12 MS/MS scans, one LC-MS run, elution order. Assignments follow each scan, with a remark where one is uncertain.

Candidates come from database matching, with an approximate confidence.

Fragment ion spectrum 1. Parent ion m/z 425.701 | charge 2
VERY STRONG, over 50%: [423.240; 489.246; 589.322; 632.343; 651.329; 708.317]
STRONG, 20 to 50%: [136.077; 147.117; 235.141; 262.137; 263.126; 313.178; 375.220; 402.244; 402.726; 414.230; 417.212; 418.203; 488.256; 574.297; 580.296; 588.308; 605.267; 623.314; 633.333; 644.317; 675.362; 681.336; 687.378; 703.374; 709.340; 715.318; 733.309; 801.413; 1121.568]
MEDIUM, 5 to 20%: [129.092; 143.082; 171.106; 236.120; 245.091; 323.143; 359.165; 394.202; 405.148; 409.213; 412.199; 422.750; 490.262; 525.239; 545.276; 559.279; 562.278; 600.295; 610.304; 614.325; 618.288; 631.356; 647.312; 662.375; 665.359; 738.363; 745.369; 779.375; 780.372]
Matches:
- AAM[Oxidation]DAIDK (90%)
Fragment assignments: 143.08 -> b2 | 262.14 -> y2 | 375.22 -> y3 | 405.15 -> b4 | 708.32 -> y6 | 779.38 -> y7

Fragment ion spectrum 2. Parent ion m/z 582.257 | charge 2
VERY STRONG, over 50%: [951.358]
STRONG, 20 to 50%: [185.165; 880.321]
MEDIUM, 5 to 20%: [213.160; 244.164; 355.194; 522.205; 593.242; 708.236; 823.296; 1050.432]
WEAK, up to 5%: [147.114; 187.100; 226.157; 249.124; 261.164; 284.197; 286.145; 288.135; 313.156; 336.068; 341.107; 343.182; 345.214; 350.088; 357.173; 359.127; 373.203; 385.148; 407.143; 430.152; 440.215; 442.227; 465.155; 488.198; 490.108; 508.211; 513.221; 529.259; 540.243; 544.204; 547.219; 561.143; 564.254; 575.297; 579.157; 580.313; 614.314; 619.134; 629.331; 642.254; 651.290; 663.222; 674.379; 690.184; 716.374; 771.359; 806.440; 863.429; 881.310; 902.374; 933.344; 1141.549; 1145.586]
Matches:
- LVAGDDAC[+45.9877]EPK (90%)
Fragment assignments: 147.11 -> y1 | 185.17 -> a2 | 213.16 -> b2 | 226.16 -> y2-H2O | 244.16 -> y2 | 284.20 -> b3 | 336.07 -> int(DAC[+45.9877]) | 355.19 -> y3-H2O | 373.20 -> y3 | 522.21 -> y4 | 593.24 -> y5 | 823.30 -> y7 | 880.32 -> y8 | 933.34 -> y9-H2O | 951.36 -> y9 | 1050.43 -> y10

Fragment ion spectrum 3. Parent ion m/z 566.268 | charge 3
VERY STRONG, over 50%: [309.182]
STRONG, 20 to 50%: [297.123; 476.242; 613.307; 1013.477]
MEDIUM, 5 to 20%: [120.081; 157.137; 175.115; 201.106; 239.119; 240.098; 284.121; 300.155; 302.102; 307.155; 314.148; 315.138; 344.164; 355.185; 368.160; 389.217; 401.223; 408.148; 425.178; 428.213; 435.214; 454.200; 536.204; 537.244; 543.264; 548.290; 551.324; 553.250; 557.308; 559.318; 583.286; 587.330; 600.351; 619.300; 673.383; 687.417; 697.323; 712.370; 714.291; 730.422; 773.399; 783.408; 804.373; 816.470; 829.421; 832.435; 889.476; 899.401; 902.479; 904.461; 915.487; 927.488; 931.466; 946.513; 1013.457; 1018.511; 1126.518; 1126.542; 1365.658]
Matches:
- EGQQQIDDAVHSVDR (99%)
Fragment assignments: 297.12 -> b3-H2O | 307.16 -> y5²⁺ | 389.22 -> y3 | 425.18 -> b4-H2O | 476.24 -> y4 | 613.31 -> y5 | 619.30 -> y11-NH3²⁺ | 712.37 -> y6 | 783.41 -> y7 | 1013.46 -> y9 | 1126.54 -> y10

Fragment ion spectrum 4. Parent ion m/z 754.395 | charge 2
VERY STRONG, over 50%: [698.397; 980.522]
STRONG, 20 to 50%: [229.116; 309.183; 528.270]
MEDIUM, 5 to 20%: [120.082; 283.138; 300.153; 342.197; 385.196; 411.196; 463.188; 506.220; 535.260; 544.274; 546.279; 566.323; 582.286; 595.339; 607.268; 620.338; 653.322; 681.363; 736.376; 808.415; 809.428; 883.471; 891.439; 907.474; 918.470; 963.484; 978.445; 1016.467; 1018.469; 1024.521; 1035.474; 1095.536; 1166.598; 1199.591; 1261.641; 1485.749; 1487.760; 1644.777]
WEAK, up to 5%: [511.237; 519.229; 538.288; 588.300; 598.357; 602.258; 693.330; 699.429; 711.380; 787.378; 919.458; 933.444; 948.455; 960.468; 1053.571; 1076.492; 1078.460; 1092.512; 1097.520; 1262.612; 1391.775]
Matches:
- VELADPGQPGAGQIR (99%)
Fragment assignments: 229.12 -> b2 | 283.14 -> int(PGQ) | 300.15 -> int(LAD) | 342.20 -> b3 | 411.20 -> int(PGAGQ) | 528.27 -> b5 | 681.36 -> y7-NH3 | 698.40 -> y7 | 809.43 -> y8-NH3 | 883.47 -> y9 | 963.48 -> y10-NH3 | 980.52 -> y10 | 1018.47 -> b11-NH3 | 1092.51 -> b12 | 1095.54 -> y11 | 1166.60 -> y12 | 1261.64 -> y13-H2O

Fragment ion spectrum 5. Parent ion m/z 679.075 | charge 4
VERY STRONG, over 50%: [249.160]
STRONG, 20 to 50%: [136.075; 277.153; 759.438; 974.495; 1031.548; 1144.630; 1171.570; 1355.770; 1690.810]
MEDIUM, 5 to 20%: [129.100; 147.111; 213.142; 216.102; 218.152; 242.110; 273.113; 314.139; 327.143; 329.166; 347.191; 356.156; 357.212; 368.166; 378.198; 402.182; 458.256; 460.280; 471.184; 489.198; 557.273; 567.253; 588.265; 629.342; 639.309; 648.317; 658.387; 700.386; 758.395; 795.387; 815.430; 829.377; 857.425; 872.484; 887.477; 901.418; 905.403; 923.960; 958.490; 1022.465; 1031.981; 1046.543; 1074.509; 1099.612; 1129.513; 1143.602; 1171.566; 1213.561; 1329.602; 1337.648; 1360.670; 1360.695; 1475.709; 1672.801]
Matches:
- YITGSGADTGTTNNGKEWERDIEAK (90%)
Fragment assignments: 136.08 -> imm. Y | 147.11 -> y1 | 218.15 -> y2 | 249.16 -> a2 | 277.15 -> b2 | 347.19 -> y3 | 378.20 -> b3 | 460.28 -> y4 | 905.40 -> b10-H2O | 1046.54 -> y8 | 1360.70 -> y11 | 1672.80 -> y14-NH3

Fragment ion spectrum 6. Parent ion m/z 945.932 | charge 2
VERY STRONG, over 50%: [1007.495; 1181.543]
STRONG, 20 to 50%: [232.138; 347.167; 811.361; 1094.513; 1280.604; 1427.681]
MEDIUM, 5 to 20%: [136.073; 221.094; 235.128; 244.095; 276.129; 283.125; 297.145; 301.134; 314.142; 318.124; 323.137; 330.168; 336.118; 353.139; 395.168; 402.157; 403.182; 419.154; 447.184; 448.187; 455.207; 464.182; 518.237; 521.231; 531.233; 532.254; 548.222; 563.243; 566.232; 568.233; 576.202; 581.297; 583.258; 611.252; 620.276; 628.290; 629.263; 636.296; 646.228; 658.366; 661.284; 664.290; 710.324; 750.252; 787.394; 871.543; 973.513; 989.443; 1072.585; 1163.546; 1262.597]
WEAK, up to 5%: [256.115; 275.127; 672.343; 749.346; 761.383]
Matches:
- YGNQFVSSPVFTTDDGR selected as M+1 (90%)
Fragment assignments: 136.07 -> imm. Y | 221.09 -> b2 | 232.14 -> y2 | 347.17 -> y3 | 563.24 -> y5 | 664.29 -> y6 | 811.36 -> y7 | 1094.51 -> y10 | 1163.55 -> y11-H2O | 1181.54 -> y11 | 1262.60 -> y12-H2O | 1280.60 -> y12 | 1427.68 -> y13

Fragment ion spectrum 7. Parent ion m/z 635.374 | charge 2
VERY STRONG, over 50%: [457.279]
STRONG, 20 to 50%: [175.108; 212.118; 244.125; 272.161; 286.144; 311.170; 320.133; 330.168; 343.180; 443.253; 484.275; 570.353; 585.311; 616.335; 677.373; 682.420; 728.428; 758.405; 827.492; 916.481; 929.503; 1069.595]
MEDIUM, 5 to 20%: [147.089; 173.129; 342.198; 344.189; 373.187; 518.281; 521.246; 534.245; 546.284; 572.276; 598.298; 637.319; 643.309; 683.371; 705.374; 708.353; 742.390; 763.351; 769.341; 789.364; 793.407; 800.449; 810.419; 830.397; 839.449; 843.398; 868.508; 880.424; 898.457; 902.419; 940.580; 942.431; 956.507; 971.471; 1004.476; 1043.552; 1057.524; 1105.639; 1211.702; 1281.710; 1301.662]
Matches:
- TVELVSAIPNVK (90%)
Fragment assignments: 173.13 -> a2 | 272.16 -> int(SAI) | 311.17 -> int(PNV) | 330.17 -> b3 | 342.20 -> int(VEL) | 443.25 -> b4 | 457.28 -> y4 | 570.35 -> y5 | 728.43 -> y7 | 827.49 -> y8 | 940.58 -> y9 | 1105.64 -> b11-H2O

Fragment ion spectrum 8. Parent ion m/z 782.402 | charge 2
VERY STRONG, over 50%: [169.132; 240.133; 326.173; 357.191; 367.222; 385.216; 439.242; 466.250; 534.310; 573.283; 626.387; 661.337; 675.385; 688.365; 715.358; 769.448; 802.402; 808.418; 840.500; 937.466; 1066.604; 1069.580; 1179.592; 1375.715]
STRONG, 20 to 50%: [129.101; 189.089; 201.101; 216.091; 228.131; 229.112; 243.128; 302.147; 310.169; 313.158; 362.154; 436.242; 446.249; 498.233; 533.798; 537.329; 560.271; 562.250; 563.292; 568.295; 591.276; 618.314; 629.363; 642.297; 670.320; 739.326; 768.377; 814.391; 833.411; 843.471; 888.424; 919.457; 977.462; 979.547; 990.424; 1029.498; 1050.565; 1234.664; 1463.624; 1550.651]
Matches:
- STPVELEFSQVEKA (90%)
Fragment assignments: 189.09 -> b2 | 688.37 -> y12²⁺ | 808.42 -> y7 | 919.46 -> y8-H2O | 937.47 -> y8 | 1050.57 -> y9 | 1179.59 -> y10 | 1375.72 -> y12

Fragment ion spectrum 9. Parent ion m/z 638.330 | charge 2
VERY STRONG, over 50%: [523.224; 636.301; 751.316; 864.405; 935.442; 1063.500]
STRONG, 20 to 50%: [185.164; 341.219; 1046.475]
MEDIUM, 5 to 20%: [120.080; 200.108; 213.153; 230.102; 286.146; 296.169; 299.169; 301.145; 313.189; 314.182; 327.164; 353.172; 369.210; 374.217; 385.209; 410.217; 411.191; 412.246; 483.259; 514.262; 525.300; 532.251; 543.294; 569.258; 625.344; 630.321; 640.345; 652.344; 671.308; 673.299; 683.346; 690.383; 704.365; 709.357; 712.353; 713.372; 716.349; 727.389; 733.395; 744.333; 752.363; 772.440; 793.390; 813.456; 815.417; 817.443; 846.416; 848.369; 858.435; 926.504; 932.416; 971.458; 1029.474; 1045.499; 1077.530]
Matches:
- IVQALDLC[+45.9877]AQR (90%)
Fragment assignments: 185.16 -> a2 | 286.15 -> y2-NH3 | 299.17 -> int(VQA) | 313.19 -> int(QAL) | 341.22 -> b3 | 374.22 -> y3 | 532.25 -> y9²⁺ | 636.30 -> y5 | 751.32 -> y6 | 864.41 -> y7 | 935.44 -> y8 | 1045.50 -> y9-H2O | 1046.48 -> y9-NH3 | 1063.50 -> y9

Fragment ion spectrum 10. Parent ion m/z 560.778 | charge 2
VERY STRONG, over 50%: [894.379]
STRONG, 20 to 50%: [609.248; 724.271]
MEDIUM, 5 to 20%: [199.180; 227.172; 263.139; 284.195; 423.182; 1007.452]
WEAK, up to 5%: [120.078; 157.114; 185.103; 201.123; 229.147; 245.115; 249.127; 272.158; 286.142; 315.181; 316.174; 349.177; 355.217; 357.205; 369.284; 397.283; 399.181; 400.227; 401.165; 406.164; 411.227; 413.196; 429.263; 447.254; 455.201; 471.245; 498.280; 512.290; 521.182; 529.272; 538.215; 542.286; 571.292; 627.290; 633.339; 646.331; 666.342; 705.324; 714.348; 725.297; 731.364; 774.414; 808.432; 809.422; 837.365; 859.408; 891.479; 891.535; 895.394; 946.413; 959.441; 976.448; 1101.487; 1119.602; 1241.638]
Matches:
- ILGIDADVC[+45.9877]R (45%)
- IIGIDADVC[+45.9877]R (45%)
The I/L forms fit the peaks equally well.
Fragment assignments under the best match: 199.18 -> a2 | 227.17 -> b2 | 284.20 -> b3 | 369.28 -> a4 | 397.28 -> b4 | 401.17 -> int(DADV) | 406.16 -> y3-NH3 | 423.18 -> y3 | 521.18 -> y4-NH3 | 538.22 -> y4 | 609.25 -> y5 | 724.27 -> y6 | 837.37 -> y7 | 894.38 -> y8 | 1007.45 -> y9

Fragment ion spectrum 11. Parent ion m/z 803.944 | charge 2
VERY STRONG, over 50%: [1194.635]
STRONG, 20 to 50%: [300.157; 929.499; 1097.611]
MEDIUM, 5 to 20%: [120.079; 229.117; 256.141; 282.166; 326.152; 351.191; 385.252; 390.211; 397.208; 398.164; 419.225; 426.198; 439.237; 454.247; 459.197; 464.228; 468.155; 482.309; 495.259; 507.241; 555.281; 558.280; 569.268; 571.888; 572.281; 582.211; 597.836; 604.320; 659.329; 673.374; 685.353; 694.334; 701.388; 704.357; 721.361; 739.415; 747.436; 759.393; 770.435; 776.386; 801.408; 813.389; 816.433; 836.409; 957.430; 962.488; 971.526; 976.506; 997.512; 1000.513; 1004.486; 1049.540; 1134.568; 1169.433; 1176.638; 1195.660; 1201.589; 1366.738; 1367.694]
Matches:
- ALDLPPALDEAAALAR (90%)
Fragment assignments: 300.16 -> b3 | 397.21 -> int(PALD) | 597.84 -> y12²⁺ | 701.39 -> y7 | 816.43 -> y8 | 929.50 -> y9 | 1097.61 -> y11 | 1176.64 -> y12-H2O | 1194.64 -> y12

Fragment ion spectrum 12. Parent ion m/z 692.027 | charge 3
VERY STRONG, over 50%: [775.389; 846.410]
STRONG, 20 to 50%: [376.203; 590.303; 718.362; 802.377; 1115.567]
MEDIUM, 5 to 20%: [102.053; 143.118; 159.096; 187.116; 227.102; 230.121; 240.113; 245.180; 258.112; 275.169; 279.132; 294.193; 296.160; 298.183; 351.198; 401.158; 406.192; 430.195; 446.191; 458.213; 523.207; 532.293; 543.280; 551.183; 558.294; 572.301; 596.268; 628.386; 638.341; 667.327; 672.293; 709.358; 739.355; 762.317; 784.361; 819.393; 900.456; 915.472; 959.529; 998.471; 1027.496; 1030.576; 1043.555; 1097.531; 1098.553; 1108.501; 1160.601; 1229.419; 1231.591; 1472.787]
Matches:
- TSEQVGSLIEALAGQVDTGAK (90%)
Fragment assignments: 102.05 -> imm. E | 275.17 -> y3 | 446.19 -> b4 | 572.30 -> y6-H2O | 590.30 -> y6 | 672.29 -> b7-NH3 | 718.36 -> y7 | 775.39 -> y8 | 802.38 -> b8 | 846.41 -> y9 | 915.47 -> b9 | 959.53 -> y10 | 1027.50 -> b10-NH3 | 1097.53 -> b11-H2O | 1098.55 -> b11-NH3 | 1115.57 -> b11 | 1472.79 -> y15

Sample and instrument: Sediment microbial proteins extracted, stacking SDS-PAGE gel, in-gel trypsin digestion, C18 StageTip desalting, nanoLC C18 (75 µm x 15 cm) on TripleTOF 5600, searched against site metagenomes. Experimental condition: organism: marine sediment microbial community; material: marine sediment proteome. Proteins were digested with trypsin. The instrument in this experiment was TripleTOF 5600.